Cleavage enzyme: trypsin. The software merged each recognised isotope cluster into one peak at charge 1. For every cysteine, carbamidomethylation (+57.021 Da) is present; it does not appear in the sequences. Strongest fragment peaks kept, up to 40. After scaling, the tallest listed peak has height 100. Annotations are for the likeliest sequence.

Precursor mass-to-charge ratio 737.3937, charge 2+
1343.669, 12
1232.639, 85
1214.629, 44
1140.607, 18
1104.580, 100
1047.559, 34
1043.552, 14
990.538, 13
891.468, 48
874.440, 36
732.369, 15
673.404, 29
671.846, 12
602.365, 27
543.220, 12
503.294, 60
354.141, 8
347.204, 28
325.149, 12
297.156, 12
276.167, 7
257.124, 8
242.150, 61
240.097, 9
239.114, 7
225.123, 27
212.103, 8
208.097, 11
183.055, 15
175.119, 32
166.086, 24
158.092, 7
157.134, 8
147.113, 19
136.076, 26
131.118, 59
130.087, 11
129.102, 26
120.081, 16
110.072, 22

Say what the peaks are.
y1-NH3	158.092
y1	175.119
b2-NH3	225.123
b2	242.150
internal QQ	257.124
y2	276.167
y3	347.204
y5	503.294
y6	602.365
y13-H2O++	671.846
y7	673.404
y8-NH3	874.440
y8	891.468
y9	990.538
y10	1047.559
y11	1104.580
y12-H2O	1214.629
y12	1232.639
y13-NH3	1343.669

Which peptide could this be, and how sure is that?
LQQGGVW[+31.9898]AVGVATR - 90%

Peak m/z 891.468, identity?
Ion: y8. m/z: 891.468. Corresponds to the last 8 residues (WAVGVATR), charge 1+.

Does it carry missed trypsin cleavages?
No site was missed.